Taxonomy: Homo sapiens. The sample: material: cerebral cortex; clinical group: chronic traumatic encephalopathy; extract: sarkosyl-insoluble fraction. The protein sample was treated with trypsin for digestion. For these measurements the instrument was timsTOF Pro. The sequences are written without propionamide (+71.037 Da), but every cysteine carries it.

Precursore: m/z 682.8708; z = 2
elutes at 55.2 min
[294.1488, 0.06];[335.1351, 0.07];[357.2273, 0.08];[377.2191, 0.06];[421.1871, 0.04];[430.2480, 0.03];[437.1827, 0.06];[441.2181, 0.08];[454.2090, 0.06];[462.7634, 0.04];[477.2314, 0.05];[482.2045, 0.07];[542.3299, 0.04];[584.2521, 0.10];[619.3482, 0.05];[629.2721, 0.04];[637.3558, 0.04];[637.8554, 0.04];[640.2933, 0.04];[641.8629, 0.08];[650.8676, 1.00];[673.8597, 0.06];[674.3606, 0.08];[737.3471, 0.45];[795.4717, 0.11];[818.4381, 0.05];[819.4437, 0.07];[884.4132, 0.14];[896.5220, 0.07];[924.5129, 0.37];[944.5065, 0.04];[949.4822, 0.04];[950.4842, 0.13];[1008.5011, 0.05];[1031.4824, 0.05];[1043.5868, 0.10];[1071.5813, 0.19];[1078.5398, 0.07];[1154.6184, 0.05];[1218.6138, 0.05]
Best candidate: SLRPLDIEFM[+15.9949]K (prob. 50%) / SLRPLDLEFM[+15.9949]K (prob. 50%)
These differ only by I and L, which have the same mass.
Explained peaks under the best match: precursor-CH4SO++ 650.8676; b8 924.5129; b9 1071.5813; b7 795.4717; a9 1043.5868; b3 357.2273; y3 441.2181; precursor-NH3++ 674.3606; a8 896.5220; precursor-H2O++ 673.8597; y2 294.1488; y3-CH4SO 377.2191; b10 1218.6138; y5-CH4SO 619.3482; y8 1008.5011; b10-CH4SO 1154.6184; b8++ 462.7634; y8-CH4SO 944.5065